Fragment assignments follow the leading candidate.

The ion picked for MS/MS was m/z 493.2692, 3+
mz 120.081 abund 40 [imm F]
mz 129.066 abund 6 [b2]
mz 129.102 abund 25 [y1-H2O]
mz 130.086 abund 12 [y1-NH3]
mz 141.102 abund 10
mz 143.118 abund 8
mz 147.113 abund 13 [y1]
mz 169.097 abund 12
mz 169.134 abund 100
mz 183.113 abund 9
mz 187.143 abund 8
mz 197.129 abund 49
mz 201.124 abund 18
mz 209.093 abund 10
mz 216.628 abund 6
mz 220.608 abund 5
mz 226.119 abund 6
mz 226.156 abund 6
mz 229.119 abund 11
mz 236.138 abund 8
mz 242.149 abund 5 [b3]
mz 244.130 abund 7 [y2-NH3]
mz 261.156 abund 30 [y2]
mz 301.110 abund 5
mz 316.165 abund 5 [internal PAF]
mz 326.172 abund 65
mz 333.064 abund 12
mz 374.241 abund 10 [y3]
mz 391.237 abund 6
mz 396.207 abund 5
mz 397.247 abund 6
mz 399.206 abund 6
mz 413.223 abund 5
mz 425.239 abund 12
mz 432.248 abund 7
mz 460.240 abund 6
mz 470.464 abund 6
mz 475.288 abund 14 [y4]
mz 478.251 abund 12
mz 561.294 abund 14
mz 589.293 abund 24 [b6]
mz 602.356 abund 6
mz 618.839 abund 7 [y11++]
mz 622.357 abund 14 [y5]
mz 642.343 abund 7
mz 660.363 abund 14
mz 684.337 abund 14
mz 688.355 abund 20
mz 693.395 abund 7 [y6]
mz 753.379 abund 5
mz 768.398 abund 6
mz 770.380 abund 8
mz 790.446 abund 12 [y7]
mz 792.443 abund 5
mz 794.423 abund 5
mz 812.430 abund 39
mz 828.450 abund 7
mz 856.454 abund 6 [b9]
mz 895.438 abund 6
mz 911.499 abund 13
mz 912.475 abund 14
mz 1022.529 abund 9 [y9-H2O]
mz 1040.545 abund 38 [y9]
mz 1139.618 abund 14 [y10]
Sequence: AGIPVEVPAFTLNK and a sodium ion in place of a proton (+21.982 Da), position not fixed by the fragments
Probability: 0.90

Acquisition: Conditions of this sample: organism: Clostridium kluyveri-dominated enrichment culture; material: cell pellet; medium: mineral medium. The digestion used trypsin. Precursors were fragmented using HCD; instrument: Q Exactive.